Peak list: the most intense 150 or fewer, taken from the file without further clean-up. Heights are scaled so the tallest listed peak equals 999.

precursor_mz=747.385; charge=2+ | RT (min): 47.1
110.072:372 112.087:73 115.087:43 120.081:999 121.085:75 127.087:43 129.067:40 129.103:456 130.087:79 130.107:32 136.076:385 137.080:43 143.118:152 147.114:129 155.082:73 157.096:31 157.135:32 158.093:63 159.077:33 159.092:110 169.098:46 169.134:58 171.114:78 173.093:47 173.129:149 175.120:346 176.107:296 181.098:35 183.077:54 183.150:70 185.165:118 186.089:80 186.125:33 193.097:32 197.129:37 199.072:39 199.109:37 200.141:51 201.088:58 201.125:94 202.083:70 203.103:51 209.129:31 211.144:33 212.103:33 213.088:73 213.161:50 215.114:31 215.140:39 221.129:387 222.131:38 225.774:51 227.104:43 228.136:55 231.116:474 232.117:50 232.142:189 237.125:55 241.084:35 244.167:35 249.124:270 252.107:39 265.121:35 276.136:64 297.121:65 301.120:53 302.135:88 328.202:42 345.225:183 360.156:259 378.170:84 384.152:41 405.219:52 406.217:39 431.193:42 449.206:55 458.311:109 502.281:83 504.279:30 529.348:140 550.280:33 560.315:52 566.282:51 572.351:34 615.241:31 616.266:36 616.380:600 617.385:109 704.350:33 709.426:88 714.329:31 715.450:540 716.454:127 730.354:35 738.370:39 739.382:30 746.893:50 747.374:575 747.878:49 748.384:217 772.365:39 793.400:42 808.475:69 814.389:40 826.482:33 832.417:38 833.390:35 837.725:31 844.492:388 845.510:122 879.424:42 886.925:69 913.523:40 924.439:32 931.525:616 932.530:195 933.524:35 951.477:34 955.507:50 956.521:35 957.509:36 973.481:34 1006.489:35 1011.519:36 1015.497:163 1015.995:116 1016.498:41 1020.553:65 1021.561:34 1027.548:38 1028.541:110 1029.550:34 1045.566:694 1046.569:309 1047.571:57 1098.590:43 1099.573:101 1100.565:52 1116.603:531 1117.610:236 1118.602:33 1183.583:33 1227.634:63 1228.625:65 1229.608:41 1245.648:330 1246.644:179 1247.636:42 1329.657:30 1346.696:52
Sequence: FTQ(deam)ANSEVSALLGR, probability 99%
Modifications: deamidation on Q3
Bond coverage: 13 of 13
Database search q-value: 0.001
Assigned peaks: [(112.087, "immonium R-NH3"), (120.081, "immonium F"), (121.085, "immonium F M+1"), (143.118, "LG-CO internal"), (158.093, "y1-NH3+"), (159.077, "SA internal"), (171.114, "LG internal"), (173.093, "Q(deam)A-CO internal"), (175.120, "y1+"), (186.089, "AN internal"), (201.088, "Q(deam)A internal"), (202.083, "NS internal"), (215.114, "y2-NH3+"), (221.129, "a2+"), (222.131, "a2+ M+1"), (231.116, "b2-H2O+"), (232.142, "y2+"), (249.124, "b2+"), (302.135, "TQ(deam)A internal"), (328.202, "y3-NH3+"), (345.225, "y3+"), (360.156, "b3-H2O+"), (378.170, "b3+"), (431.193, "b4-H2O+"), (449.206, "b4+"), (458.311, "y4+"), (529.348, "y5+"), (616.380, "y6+"), (617.385, "y6+ M+1"), (715.450, "y7+"), (716.454, "y7+ M+1"), (826.482, "y8-H2O+"), (844.492, "y8+"), (913.523, "y9-H2O+"), (931.525, "y9+"), (932.530, "y9+ M+1"), (1027.548, "y10-H2O+"), (1028.541, "y10-NH3+"), (1029.550, "y10-NH3+ M+1"), (1045.566, "y10+"), (1046.569, "y10+ M+1"), (1047.571, "y10+ M+2"), (1098.590, "y11-H2O+"), (1099.573, "y11-NH3+"), (1116.603, "y11+"), (1117.610, "y11+ M+1"), (1227.634, "y12-H2O+"), (1228.625, "y12-NH3+"), (1245.648, "y12+"), (1246.644, "y12+ M+1"), (1346.696, "y13+")]

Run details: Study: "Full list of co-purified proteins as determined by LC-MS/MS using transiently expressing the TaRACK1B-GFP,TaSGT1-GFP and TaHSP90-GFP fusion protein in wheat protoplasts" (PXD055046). The sample was sourced from Triticum aestivum. Experimental condition: material: protoplasts; genotype: transient expression of TaSGT1-GFP; treatment: bait TaSGT1-GFP; time: 16 h after transfection; extract: immunoprecipitation eluate. Protein cleavage by trypsin. MS2 fragmentation method: HCD.